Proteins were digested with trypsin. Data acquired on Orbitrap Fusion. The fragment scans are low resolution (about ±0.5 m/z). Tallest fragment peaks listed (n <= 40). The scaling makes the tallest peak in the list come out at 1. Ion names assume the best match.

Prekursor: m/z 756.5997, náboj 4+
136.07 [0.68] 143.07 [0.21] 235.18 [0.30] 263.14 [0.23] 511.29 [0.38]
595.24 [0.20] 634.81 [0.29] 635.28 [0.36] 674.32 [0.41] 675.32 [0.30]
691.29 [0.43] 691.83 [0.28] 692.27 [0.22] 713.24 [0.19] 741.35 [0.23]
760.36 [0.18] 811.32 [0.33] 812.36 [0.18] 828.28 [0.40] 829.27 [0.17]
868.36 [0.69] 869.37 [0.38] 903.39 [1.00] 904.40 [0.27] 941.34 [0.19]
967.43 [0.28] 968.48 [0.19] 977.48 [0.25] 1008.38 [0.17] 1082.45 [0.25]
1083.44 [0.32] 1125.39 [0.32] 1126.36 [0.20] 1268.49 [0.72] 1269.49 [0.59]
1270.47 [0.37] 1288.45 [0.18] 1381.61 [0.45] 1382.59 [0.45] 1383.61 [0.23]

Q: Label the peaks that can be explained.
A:
1268.49 y(12)
868.36 y(8)
136.07 imm(Y)
1269.49 y(12) iso1
1381.61 y(13)
1382.59 y(13) iso1
691.29 y(13)^2 or b(13)^2
674.32 y(6)
869.37 y(8) iso1
511.29 y(5)
635.28 y(12)^2
811.32 y(7)
1083.44 b(10)
967.43 y(9)
1082.45 y(10)
741.35 y(14)^2
143.07 b(2)
760.36 b(7)
812.36 y(7) iso1

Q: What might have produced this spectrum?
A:
1. AAIDEEMAHDPTVYVLGEDVGHYGGSYK, probability 99%

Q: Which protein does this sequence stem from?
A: Transketolase, central region (Tery_5078, Q10UU3), residues 12 to 39.

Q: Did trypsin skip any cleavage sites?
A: Zero.

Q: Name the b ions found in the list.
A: b2, b7 and b10.

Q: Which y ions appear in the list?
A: y5, y6, y7, y8, y9, y10, y12, y13 and y14.